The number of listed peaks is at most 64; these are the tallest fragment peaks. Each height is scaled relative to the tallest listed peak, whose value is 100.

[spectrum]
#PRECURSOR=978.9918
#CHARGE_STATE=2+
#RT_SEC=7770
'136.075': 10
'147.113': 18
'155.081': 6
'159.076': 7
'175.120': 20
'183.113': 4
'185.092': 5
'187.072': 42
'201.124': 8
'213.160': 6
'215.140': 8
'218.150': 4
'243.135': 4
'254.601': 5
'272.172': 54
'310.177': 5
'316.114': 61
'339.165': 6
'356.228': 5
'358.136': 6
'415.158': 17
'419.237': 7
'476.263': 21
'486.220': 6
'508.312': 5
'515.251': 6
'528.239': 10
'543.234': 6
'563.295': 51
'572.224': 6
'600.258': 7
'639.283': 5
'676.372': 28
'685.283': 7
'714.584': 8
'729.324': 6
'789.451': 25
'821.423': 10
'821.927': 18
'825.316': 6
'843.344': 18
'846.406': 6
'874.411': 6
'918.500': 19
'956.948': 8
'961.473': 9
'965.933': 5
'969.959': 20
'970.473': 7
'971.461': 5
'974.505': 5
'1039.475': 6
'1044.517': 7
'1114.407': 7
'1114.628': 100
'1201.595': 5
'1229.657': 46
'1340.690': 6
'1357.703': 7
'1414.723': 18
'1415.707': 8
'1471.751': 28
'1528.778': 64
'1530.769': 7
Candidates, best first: {"GEELGGGQDPVQ[+0.9840]LLSGFPR": "very strong"}
PTMs: deamidation on Q12 | Bond coverage: 16 of 18 | Protein match: UBX domain-containing protein 1 (UBXN1, Q04323) | Species: Homo sapiens | Neutral mass: 1955.969 Da
Peak annotations:
159.076  a2
175.120  y1
183.113  internal-LS-H2O
187.072  b2
201.124  internal-LS
215.140  internal-EL-CO
243.135  internal-EL
272.172  y2
316.114  b3
358.136  internal-GGQD
419.237  y3
476.263  y4
486.220  b5
543.234  b6
563.295  y5
600.258  b7
676.372  y6
789.451  y7
821.423  y16²⁺
821.927  y16²⁺ iso1
843.344  b9
918.500  y8
970.473  parent-NH3²⁺
1039.475  b11
1114.628  y10
1229.657  y11
1340.690  y12-NH3
1357.703  y12
1414.723  y13
1471.751  y14
1528.778  y15

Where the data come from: The sample is from Homo sapiens. Recorded for this sample: material: glioblastoma cell line cells. Precursor fragmentation: HCD.